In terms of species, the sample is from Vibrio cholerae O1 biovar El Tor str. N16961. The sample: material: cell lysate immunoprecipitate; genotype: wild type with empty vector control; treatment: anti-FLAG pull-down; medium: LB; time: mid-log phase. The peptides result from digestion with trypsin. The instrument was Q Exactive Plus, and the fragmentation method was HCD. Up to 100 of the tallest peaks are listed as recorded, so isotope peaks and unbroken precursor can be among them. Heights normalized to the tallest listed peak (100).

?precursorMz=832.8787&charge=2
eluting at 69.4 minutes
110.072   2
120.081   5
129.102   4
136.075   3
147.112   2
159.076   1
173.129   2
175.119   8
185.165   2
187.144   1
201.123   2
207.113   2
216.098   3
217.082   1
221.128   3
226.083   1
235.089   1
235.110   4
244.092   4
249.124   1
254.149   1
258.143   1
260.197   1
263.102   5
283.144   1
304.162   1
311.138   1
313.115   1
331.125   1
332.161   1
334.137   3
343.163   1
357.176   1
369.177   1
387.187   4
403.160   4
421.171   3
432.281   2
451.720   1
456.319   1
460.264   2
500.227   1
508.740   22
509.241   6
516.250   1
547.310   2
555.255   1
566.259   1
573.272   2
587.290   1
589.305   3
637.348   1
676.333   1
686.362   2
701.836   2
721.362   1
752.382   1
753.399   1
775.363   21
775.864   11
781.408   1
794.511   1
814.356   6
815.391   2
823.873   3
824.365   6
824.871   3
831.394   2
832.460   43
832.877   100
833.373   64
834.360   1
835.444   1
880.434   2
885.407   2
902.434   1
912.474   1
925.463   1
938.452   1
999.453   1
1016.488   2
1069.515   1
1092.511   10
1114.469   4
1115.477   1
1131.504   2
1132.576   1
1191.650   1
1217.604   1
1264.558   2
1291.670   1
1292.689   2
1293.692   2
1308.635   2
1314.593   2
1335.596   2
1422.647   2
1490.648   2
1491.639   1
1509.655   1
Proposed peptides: {"DFASIDNAP(+15.99)EERER": "70%"}
Assigned peaks:
immonium F: 120.081
internal-AS: 159.076
internal-SI-CO: 173.129
y(1): 175.119
internal-SI: 201.123
a(2): 235.110
b(2): 263.102
y(2): 304.162
b(3): 334.137
internal-IDN: 343.163
internal-ASID: 387.187
b(4)-H2O: 403.160
b(4): 421.171
y(7)++: 451.720
y(3): 460.264
y(8)-NH3++: 500.227
y(8)++: 508.740
y(8)++ isotope: 509.241
b(5)-H2O: 516.250
y(9)++: 566.259
y(4): 589.305
y(12)++: 701.836
y(13)++: 775.363
y(13)++ isotope: 775.864
y(6)-NH3: 814.356
p-H2O++: 823.873
p-NH3++: 824.365
p-NH3++ isotope: 824.871
p++: 832.877
p++ isotope: 833.373
y(7)-NH3: 885.407
y(7): 902.434
y(8)-NH3: 999.453
y(8): 1016.488
y(9)-NH3: 1114.469
y(9)-NH3 isotope: 1115.477
y(9): 1131.504
y(11)-NH3: 1314.593
b(13): 1490.648
b(13) isotope: 1491.639